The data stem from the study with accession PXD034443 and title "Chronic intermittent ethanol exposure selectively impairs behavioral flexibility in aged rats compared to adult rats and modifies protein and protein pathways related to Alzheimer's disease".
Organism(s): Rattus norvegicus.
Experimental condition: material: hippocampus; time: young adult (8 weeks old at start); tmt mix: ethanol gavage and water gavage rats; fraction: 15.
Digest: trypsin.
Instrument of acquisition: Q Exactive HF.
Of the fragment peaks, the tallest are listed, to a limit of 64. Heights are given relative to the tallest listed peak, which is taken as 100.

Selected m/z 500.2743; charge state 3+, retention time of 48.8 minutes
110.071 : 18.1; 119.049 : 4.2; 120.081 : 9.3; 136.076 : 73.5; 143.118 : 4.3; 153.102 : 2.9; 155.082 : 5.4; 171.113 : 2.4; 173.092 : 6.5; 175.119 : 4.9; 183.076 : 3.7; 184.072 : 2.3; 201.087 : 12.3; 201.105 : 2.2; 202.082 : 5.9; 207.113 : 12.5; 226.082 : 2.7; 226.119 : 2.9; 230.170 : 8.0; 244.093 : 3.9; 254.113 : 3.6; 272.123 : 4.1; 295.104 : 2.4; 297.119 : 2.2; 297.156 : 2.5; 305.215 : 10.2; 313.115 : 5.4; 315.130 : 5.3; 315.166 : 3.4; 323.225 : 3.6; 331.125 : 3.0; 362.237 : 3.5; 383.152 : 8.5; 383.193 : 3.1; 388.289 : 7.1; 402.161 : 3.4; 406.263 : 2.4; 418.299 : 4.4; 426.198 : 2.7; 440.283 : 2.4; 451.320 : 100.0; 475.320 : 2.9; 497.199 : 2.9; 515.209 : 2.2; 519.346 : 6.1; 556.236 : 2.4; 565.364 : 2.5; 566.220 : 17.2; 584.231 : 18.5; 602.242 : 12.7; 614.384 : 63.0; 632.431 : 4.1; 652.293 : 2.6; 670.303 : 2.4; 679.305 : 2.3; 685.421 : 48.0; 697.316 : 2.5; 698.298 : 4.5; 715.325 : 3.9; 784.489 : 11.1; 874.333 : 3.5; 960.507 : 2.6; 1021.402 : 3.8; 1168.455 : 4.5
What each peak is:
- y1, 451.320
- immonium Y, 136.076
- y2, 614.384
- y3, 685.421
- b6-H2O, 584.231
- b6, 602.242
- b2, 201.087
- y4, 784.489
- cleaved tag, 305.215
- b4-H2O, 383.152
- a2, 173.092
- int. NS, 202.082
- int. ENS-H2O, 313.115
- int. AEN, 315.130
- b7-NH3, 698.298
- int. VA-CO, 143.118
- b3, 272.123
- b7, 715.325
- int. EN, 244.093
- b2-H2O, 183.076
- b3-H2O, 254.113
- int. AENS, 402.161
- int. NSL, 315.166
- int. ENS, 331.125
- b5-H2O, 497.199
- int. EN-H2O, 226.082
- int. NSL-H2O, 297.156
- b7-H2O, 697.316
- int. VA, 171.113
- int. NS-H2O, 184.072
- int. AEN-H2O, 297.119
- b5, 515.209
Sequences that fit:
* EAAENSLVAYK[TMTpro], 99%
Mods: a TMTpro tag on K11 | Calculated mass: 1497.8000 Da | Explained intensity: 73% | Protein's organism: Rattus norvegicus | Precursor neutral mass: 1497.801 Da